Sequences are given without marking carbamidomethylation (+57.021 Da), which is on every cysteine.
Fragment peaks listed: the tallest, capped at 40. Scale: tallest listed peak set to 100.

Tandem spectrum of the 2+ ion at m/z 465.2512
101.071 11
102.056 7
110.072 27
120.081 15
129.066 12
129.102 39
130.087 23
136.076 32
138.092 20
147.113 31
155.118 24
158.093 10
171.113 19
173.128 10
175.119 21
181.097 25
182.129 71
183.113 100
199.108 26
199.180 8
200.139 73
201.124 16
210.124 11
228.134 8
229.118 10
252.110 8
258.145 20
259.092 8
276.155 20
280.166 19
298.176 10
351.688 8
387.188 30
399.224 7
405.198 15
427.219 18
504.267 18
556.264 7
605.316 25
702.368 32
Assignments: a1 101.07; imm E 102.06; y1-H2O 129.10; y1-NH3 130.09; y1 147.11; a2 200.14; b2-H2O 210.12; b2 228.13; y2-H2O 258.15; y2 276.16; internal-VPT-H2O 280.17; internal-VPT 298.18; y6++ 351.69; y3-H2O 387.19; y3 405.20; internal-PTVE 427.22; y4 504.27; internal-PTVEE 556.26; y5 605.32; y6 702.37
What it could be:
- QVPTVEEK: confident
Mods: none; Explained intensity: 48%; Cleavages seen: 6 of 7; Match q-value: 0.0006; Protein match: GH05406p (mRpS30, Q9VXP3); Order not fixed by the main ion series: Q1-V2

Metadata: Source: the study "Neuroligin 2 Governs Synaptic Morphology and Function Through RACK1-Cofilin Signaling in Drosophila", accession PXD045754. Species sampled: Drosophila melanogaster. Sample conditions: extract: affinity pull-down. Digestion enzyme: trypsin. How were the spectra acquired? On Q Exactive, using HCD.